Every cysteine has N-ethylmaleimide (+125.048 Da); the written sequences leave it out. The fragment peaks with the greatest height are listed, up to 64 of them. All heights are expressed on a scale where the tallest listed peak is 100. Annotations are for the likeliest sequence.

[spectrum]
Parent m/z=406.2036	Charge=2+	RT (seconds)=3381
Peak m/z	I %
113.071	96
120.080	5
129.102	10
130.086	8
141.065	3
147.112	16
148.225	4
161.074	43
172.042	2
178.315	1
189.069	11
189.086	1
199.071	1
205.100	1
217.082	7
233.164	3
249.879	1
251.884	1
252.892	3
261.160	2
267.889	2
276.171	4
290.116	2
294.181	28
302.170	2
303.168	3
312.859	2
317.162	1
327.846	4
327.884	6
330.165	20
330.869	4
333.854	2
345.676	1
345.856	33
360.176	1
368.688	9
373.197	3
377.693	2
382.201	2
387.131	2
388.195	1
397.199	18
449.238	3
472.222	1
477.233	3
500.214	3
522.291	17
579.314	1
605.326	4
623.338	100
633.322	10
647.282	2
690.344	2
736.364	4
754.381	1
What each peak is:
y(5) 623.34
a(2) 161.07
y(2) 294.18
int(TDL) 330.17
precursor-H2O²⁺ 397.20
y(4) 522.29
y(1) 147.11
b(2) 189.07
y(1)-H2O 129.10
y(6)-H2O²⁺ 368.69
y(1)-NH3 130.09
int(TD) 217.08
imm(F) 120.08
y(5)-H2O 605.33
y(2)-H2O 276.17
y(6)-H2O 736.36
b(5)-H2O 500.21
y(5)-H2O²⁺ 303.17
int(LF-CO) 233.16
int(TDLF) 477.23
b(6)-H2O 647.28
b(4)-H2O 387.13
y(6)²⁺ 377.69
b(3) 290.12
int(LF) 261.16
int(TD-H2O) 199.07
y(6) 754.38
int(TD-CO) 189.09
Proposed peptide: GMTDLFK - very high
Formula: C36H58N8O11S | Monoisotopic mass: 810.3946 Da | Precursor mass error: -2.4 ppm | Explained intensity: 63% | Measured neutral mass: 810.393 Da | Order not fixed by the main ion series: D4-L5

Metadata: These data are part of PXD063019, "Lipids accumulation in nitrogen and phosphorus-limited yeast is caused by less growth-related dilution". The study covers Yarrowia lipolytica and Rhodotorula toruloides. Experimental condition: strain: IFO0880; material: cells; method: label-free data-dependent acquisition, Orbitrap Fusion Lumos. Proteins were cut into peptides with trypsin. Ions fragmented via HCD.